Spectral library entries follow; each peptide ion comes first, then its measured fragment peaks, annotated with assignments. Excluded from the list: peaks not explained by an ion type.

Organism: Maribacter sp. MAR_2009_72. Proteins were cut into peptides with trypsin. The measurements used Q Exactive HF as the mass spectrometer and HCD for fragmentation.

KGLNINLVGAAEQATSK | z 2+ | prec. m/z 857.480
129.102|728 <y1-H2O+>,
130.087|307 <y1-NH3+>,
147.113|629 <y1+>,
234.145|327 <y2+>,
299.206|119 <b3+>,
329.146|170 <AEQ internal>,
335.191|353 <y3+>,
396.225|274 <b4-NH3+>,
406.230|267 <y4+>,
498.339|192 <a5+>,
509.308|177 <b5-NH3+>,
526.332|254 <b5+>,
534.284|194 <y5+>,
663.326|134 <y6+>,
734.369|222 <y7+>,
753.463|260 <b7+>,
805.397|158 <y8+>,
848.484|355 <p-H2O++>,
848.960|232 <p-NH3++>,
852.523|424 <b8+>,
862.423|999 <y9+>,
961.492|566 <y10+>,
980.583|159 <b10+>,
1051.621|124 <b11+>,
1074.572|259 <y11+>,
1180.664|198 <b12+>,
1188.623|538 <y12+>,
1301.699|170 <y13+>,
1585.834|136 <y16+>
Match probability: 99%